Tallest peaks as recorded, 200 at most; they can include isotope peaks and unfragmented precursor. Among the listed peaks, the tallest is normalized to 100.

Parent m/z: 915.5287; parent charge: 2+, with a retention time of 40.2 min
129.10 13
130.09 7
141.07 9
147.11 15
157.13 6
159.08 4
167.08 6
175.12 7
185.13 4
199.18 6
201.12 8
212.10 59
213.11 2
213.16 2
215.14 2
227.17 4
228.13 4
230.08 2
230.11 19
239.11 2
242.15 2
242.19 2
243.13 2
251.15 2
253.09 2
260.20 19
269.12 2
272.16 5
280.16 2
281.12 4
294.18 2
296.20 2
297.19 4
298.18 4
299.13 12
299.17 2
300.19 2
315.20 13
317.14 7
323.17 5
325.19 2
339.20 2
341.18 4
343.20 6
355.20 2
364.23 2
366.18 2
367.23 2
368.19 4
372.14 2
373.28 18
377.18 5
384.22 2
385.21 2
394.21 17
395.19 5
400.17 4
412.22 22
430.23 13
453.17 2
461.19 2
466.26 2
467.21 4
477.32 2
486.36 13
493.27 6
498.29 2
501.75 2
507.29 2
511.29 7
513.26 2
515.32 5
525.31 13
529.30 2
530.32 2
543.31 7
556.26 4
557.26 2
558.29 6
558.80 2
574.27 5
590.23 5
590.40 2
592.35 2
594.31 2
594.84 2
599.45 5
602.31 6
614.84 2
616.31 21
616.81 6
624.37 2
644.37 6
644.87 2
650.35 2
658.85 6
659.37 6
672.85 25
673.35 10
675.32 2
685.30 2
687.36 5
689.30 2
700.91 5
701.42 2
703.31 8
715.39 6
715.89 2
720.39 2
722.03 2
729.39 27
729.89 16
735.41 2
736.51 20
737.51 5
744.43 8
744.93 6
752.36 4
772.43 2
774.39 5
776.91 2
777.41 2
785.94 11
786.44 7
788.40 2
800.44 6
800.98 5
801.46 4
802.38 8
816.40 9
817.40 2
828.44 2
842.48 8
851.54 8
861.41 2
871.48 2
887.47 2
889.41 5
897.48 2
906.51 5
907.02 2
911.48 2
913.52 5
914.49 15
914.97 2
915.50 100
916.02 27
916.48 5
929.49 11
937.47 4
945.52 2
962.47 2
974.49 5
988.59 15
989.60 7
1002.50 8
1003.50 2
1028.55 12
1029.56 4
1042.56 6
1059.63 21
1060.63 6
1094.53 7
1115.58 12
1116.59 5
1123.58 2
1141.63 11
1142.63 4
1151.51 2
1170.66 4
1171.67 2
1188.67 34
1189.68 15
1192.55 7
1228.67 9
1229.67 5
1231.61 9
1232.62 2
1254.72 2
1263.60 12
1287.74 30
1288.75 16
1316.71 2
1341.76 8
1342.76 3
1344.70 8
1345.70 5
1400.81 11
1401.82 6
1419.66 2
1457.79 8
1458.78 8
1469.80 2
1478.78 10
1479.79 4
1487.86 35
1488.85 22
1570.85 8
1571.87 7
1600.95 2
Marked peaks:
y1: 147.11
y2: 260.20
y3: 373.28
y4: 486.36
y5: 599.45
y6: 736.51
y7: 851.54
y8: 988.59
y9: 1059.63
y9^2: 530.32
y10: 1188.67
y10^2: 594.84
y11: 1287.74
y11^2: 644.37
y12: 1400.81
y12^2: 700.91
y13: 1487.86
y13^2: 744.43
y14: 1600.95
y14^2: 800.98
b2: 159.08
b3: 230.11
b4: 343.20
b5: 430.23
b6: 543.31
b11: 1094.53
b12: 1231.61
b12^2: 616.31
b13: 1344.70
b13^2: 672.85
b14: 1457.79
b14^2: 729.39
b15: 1570.85
b15^2: 785.94
b16^2: 842.48
y1-H2O: 129.10
y1-NH3: 130.09
y2-H2O: 242.19
y10-H2O: 1170.66
b2-H2O: 141.07
b3-H2O: 212.10
b4-H2O: 325.19
b5-H2O: 412.22
b6-H2O: 525.31
b7-H2O: 624.37
b14-H2O^2: 720.39
b15-H2O^2: 776.91
a4: 315.20
a6: 515.32
prec-H2O^2: 906.51
AI-CO internal: 157.13
AI internal: 185.13
LL-CO internal: 199.18
IS internal: 201.12
LV internal: 213.16
LL internal: 227.17
HL internal: 251.15
HD internal: 253.09
AIS internal: 272.16
SLV internal: 300.19
HLL internal: 364.23
DHL internal: 366.18
EAHD internal: 453.17
AHDH internal: 461.19
HLLL internal: 477.32
b3-H2O iso1: 213.11
b12^2 iso1: 616.81
y11^2 iso1: 644.87
b13^2 iso1: 673.35
b14^2 iso1: 729.89
y6 iso1: 737.51
y13^2 iso1: 744.93
b15-H2O^2 iso1: 777.41
b15^2 iso1: 786.44
prec-H2O^2 iso1: 907.02
y9 iso1: 1060.63
y10-H2O iso1: 1171.67
y10 iso1: 1189.68
b12 iso1: 1232.62
y11 iso1: 1288.75
b13 iso1: 1345.70
y12 iso1: 1401.82
y13 iso1: 1488.85
Sequence: GTAISLVEAHDHLLLLK (99%)
PTMs: none; Elemental formula: C83H140N22O24; Monoisotopic mass: 1829.0411 Da; Precursor error: +1.0 ppm; Intensity explained: 56%; Bonds covered: 15 of 16; Observed mass: 1829.043 Da; Stretches of unproven order: G1-T2

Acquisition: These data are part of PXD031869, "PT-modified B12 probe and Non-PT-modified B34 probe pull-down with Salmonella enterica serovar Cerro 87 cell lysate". The sample comes from Salmonella enterica subsp. enterica serovar Cerro. Proteins were digested with trypsin. Spectra from Q Exactive.